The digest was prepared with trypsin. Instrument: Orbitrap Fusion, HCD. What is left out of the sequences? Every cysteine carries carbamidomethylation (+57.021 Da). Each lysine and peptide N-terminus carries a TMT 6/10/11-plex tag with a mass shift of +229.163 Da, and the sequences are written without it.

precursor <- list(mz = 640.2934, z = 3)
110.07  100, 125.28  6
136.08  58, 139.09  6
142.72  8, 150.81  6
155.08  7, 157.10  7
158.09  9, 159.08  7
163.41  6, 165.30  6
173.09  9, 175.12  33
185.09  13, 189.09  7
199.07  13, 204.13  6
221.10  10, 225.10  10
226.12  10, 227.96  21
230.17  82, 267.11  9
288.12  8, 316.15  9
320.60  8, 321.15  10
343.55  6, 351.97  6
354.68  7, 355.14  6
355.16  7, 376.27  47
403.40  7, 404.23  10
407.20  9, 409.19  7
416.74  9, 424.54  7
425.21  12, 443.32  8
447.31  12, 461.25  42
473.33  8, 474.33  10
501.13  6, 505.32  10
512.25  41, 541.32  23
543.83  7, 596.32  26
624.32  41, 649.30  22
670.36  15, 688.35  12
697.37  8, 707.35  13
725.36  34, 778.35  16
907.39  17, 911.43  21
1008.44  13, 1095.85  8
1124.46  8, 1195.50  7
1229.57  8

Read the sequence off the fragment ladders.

Precursor m/z = 640.2934, charge = 3+, neutral mass = 1917.858 Da.

We read the y series from the C-terminus, starting from water plus a proton (19.018):
y1 175.12: +156.10 = R
y3 425.21: +250.09 = a gap consistent with S + Y
y4 512.25: +87.04 = S
y5 649.30: +137.05 = H
y6 778.35: +129.05 = E
y7 907.39: +129.04 = E
y8 1008.44: +101.05 = T
Spacing between the final y ion and MH+: 910.43 = unidentified residues

b series, N-terminal end first, starting from the mass of a proton (1.007):
b2 404.23: +403.22 = tentatively S + S, after taking off the terminal +229.16
b3 461.25: +57.02 = G
b4 624.32: +163.07 = Y
b5 725.36: +101.04 = T
b 911.43: +186.07 = a gap consistent with W, or A + D, or E + G

So far the sequence reads <gap 403.22>GYT<gap 186.07>TEEHS<gap 250.09>R, with masses in place of the unread parts.

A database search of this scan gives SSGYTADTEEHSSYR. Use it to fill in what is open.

403.22 = [TMT6plex]-SS (calculated 403.227)
186.07 = AD (calculated 186.064)
250.09 = SY (calculated 250.095)
The whole peptide comes to 1917.854 Da, against 1917.858 measured.

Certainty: 99%
Peaks accounted for: 110.07 is Imm-H, 136.08 is Imm-Y, 155.08 is internal TA-H2O, 158.09 is y1-NH3, 173.09 is internal TA, 175.12 is y1, 225.10 is internal HS, 230.17 is intact tag, 267.11 is internal EH, 288.12 is internal TAD, 316.15 is y5-H2O^2+, 321.15 is y2-NH3, 404.23 is b2, 407.20 is y3-H2O, 425.21 is y3, 461.25 is b3, 512.25 is y4, 596.32 is a4, 624.32 is b4, 649.30 is y5, 697.37 is a5, 707.35 is b5-H2O, 725.36 is b5, 778.35 is y6, 907.39 is y7, 911.43 is b7, 1008.44 is y8